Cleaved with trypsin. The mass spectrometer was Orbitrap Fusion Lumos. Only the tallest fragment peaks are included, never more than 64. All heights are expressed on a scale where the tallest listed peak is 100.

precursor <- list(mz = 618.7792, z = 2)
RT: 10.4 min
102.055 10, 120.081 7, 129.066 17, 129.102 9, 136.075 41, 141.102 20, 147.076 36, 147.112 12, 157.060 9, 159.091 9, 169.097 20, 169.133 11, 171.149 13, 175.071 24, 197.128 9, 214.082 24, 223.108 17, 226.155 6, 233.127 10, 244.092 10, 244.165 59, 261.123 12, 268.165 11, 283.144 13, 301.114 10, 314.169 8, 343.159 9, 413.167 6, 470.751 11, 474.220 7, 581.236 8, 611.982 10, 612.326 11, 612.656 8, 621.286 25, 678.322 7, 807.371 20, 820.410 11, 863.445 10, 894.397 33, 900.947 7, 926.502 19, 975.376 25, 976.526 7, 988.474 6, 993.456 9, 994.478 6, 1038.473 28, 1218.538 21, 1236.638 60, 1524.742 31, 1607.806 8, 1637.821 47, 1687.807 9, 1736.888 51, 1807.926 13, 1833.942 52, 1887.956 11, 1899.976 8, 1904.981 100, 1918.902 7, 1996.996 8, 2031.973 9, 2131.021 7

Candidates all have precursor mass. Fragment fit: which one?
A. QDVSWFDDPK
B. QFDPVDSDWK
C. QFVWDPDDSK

Option A.

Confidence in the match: 0.99
Ions assigned: Imm-F (120.081); y1-H2O (129.102); y1 (147.112); Imm-W (159.091); y2-H2O (226.155); b2 (244.092); y2 (244.165); b3 (343.159); b4-NH3 (413.167); y4 (474.220); y5 (621.286); y6 (807.371); y7 (894.397); b8-H2O (975.376); y8 (993.456)